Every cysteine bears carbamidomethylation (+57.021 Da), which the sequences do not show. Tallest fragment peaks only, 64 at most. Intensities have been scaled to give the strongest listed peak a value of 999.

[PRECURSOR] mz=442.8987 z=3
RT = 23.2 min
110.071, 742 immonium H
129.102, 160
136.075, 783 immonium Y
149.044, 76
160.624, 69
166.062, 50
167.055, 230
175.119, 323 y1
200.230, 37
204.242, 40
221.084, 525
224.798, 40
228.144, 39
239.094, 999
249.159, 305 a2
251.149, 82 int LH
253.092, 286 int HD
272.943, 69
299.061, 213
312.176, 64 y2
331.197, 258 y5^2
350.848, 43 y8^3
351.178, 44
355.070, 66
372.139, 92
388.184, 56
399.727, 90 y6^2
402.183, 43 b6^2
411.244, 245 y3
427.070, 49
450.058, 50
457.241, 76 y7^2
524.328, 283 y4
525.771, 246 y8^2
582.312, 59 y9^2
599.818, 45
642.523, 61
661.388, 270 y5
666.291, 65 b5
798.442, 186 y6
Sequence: YLHDHHLVHR
Posterior probability: 99%
Alternative assignments: none
Theoretical neutral mass: 1325.6741 Da
Intensity explained: 60%
Source protein: Testis-specific serine/threonine-protein kinase 6 (TSSK6, Q9BXA6)
Residues the ladder does not order: none

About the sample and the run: Organism(s): Homo sapiens. Sample details: material: ejaculated spermatozoa. Proteolysis: trypsin. The spectra were recorded with HCD fragmentation.